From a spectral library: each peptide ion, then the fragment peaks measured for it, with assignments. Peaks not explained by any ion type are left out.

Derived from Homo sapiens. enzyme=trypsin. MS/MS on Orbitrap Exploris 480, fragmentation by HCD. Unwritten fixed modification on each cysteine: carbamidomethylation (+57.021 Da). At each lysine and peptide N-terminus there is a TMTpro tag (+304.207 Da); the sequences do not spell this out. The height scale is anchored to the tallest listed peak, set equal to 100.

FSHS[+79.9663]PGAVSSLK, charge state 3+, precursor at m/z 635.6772
* 110.071 = 57 <immonium H>
* 120.081 = 10 <immonium F>
* 155.082 = 8 <PG internal>
* 171.114 = 7 <AV internal>
* 226.119 = 16 <PGA internal>
* 305.214 = 35 <cleaved tag>
* 373.201 = 39 <b4-H3PO4²⁺>
* 421.727 = 7 <b5-H3PO4²⁺>
* 422.189 = 30 <b4²⁺>
* 450.239 = 50 <b6-H3PO4²⁺>
* 451.320 = 100 <y1>
* 452.283 = 15 <b1>
* 485.757 = 59 <b7-H3PO4²⁺>
* 499.228 = 53 <b6²⁺>
* 534.746 = 16 <b7²⁺>
* 535.292 = 10 <b8-H3PO4²⁺>
* 539.313 = 28 <b2>
* 564.403 = 24 <y2>
* 603.016 = 16 <prec-H3PO4³⁺>
* 648.381 = 10 <a3>
* 651.438 = 25 <y3>
* 676.375 = 12 <b3>
* 720.459 = 7 <y4-H2O>
* 738.469 = 61 <y4>
* 745.396 = 28 <b4-H3PO4>
* 837.536 = 21 <y5>
* 908.575 = 7 <y6>
* 970.506 = 6 <b7-H3PO4>
Match confidence: 99%

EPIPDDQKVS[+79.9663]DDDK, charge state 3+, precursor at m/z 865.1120
* 305.215 = 36 <cleaved tag>
* 406.262 = 18 <a1>
* 434.257 = 100 <b1>
* 451.320 = 42 <y1>
* 531.310 = 17 <b2>
* 566.347 = 21 <y2>
* 616.399 = 24 <a3>
* 644.394 = 52 <b3>
* 681.374 = 18 <y3>
* 762.927 = 7 <y8-H3PO4²⁺>
* 763.431 = 8 <y8-H3PO4²⁺ isotope>
* 766.436 = 8 <b8²⁺>
* 796.402 = 8 <y4>
* 820.442 = 7 <y9-H3PO4²⁺>
* 832.450 = 37 <prec-H3PO4³⁺>
* 838.460 = 9 <b5-H2O>
* 856.474 = 13 <b5>
* 888.477 = 7 <PDDQK internal>
* 926.483 = 33 <y11-H3PO4²⁺>
* 964.494 = 16 <y6-H3PO4>
* 971.501 = 17 <b6>
* 987.542 = 5 <PDDQKV internal>
* 1023.029 = 6 <b13-H3PO4²⁺>
* 1031.551 = 16 <y13-H3PO4²⁺>
Match confidence: 99%

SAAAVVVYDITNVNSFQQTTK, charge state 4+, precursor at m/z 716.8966
* 120.081 = 22 <immonium F>
* 136.076 = 14 <immonium Y>
* 171.149 = 4 <VV-CO internal>
* 186.124 = 4 <NV-CO internal>
* 199.144 = 4 <VV internal>
* 201.124 = 4 <DI-CO internal>
* 202.082 = 4 <NS internal>
* 214.119 = 5 <NV internal>
* 216.098 = 8 <TN internal>
* 229.118 = 2 <DI internal>
* 257.125 = 2 <QQ internal>
* 263.139 = 3 <VY internal>
* 276.135 = 3 <FQ internal>
* 279.097 = 5 <YD internal>
* 305.214 = 6 <cleaved tag>
* 315.166 = 4 <TNV internal>
* 349.150 = 3 <NSF internal>
* 378.166 = 8 <VYD internal>
* 382.236 = 3 <y4-H2O²⁺>
* 392.247 = 3 <b1>
* 446.265 = 3 <y5-H2O²⁺>
* 451.320 = 36 <y1>
* 463.285 = 4 <b2>
* 534.320 = 20 <b3>
* 552.368 = 40 <y2>
* 577.362 = 3 <a4>
* 605.358 = 87 <b4>
* 653.415 = 30 <y3>
* 676.433 = 5 <a5>
* 704.426 = 100 <b5>
* 763.457 = 5 <y4-H2O>
* 764.448 = 8 <y4-NH3>
* 781.474 = 14 <y4>
* 803.495 = 54 <b6>
* 891.523 = 4 <y5-H2O>
* 892.508 = 7 <y5-NH3>
* 902.563 = 16 <b7>
* 909.532 = 9 <y5>
* 1056.601 = 5 <y6>
* 1143.636 = 4 <y7>
* 1180.655 = 8 <b9>
* 1240.653 = 3 <y8-NH3>
* 1257.678 = 5 <y8>
Match confidence: 99%

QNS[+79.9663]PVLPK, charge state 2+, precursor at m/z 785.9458
* 305.215 = 13 <cleaved tag>
* 405.278 = 4 <a1>
* 433.273 = 18 <b1>
* 451.320 = 14 <y1>
* 519.320 = 3 <a2>
* 529.306 = 2 <b2-H2O>
* 530.364 = 2 <y2-H2O>
* 547.316 = 15 <b2>
* 548.372 = 100 <y2>
* 616.337 = 52 <b3-H3PO4>
* 643.445 = 2 <y3-H2O>
* 661.456 = 22 <y3>
* 713.390 = 3 <b4-H3PO4>
* 736.957 = 27 <prec-H3PO4²⁺>
* 812.459 = 14 <b5-H3PO4>
* 857.577 = 23 <y5>
* 882.438 = 5 <a5>
* 910.433 = 9 <b5>
* 925.541 = 17 <b6-H3PO4>
* 995.528 = 3 <a6>
* 1023.516 = 9 <b6>
* 1040.633 = 3 <y7-H3PO4>
Match confidence: 99%

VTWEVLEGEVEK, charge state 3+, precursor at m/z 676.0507
* 159.092 = 5 <immonium W>
* 169.061 = 4 <EG-H2O internal>
* 185.165 = 4 <VL-CO internal>
* 187.071 = 8 <EG internal>
* 201.123 = 3 <EV-CO internal>
* 213.160 = 4 <VL internal>
* 229.118 = 3 <EV internal>
* 243.135 = 7 <LE internal>
* 281.679 = 3 <y2-H2O²⁺>
* 300.156 = 5 <LEG internal>
* 305.215 = 10 <cleaved tag>
* 376.288 = 3 <a1>
* 404.283 = 16 <b1>
* 451.320 = 46 <y1>
* 505.330 = 18 <b2>
* 562.352 = 9 <y2-H2O>
* 580.362 = 56 <y2>
* 663.415 = 4 <a3>
* 673.398 = 3 <b3-H2O>
* 679.431 = 19 <y3>
* 691.407 = 23 <b3>
* 792.459 = 6 <a4>
* 808.476 = 4 <y4>
* 820.452 = 100 <b4>
* 865.495 = 16 <y5>
* 891.530 = 4 <a5>
* 919.521 = 61 <b5>
* 994.535 = 8 <y6>
* 1032.604 = 9 <b6>
* 1189.664 = 7 <y8-NH3>
Match confidence: 99%